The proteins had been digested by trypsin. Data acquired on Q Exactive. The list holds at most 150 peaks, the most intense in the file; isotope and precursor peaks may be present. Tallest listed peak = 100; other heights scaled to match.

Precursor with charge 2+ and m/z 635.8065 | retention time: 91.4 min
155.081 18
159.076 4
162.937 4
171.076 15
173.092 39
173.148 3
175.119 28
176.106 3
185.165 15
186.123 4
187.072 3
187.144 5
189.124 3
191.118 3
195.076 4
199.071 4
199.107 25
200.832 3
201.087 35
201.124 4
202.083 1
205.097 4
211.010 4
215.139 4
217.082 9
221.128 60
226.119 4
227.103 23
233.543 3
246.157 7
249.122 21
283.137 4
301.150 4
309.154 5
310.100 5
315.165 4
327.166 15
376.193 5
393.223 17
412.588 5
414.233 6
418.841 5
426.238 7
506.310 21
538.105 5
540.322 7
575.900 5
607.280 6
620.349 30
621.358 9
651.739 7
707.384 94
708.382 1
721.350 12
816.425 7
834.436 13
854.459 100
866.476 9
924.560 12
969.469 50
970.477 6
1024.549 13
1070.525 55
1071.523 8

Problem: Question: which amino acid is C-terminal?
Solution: That is arginine (R).

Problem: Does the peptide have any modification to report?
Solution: No, nothing to report.

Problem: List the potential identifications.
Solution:
1. AETDFSNLFAR	confident

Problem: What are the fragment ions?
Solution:
175.119: y1
246.157: y2
393.223: y3
506.310: y4
620.349: y5
707.384: y6
854.459: y7
969.469: y8
1070.525: y9
201.087: b2
376.193: y3-NH3
173.092: a2
199.071: internal TD-H2O
202.083: internal SN
217.082: internal TD
315.165: internal SNL
708.382: y6 iso1
970.477: y8 iso1
1071.523: y9 iso1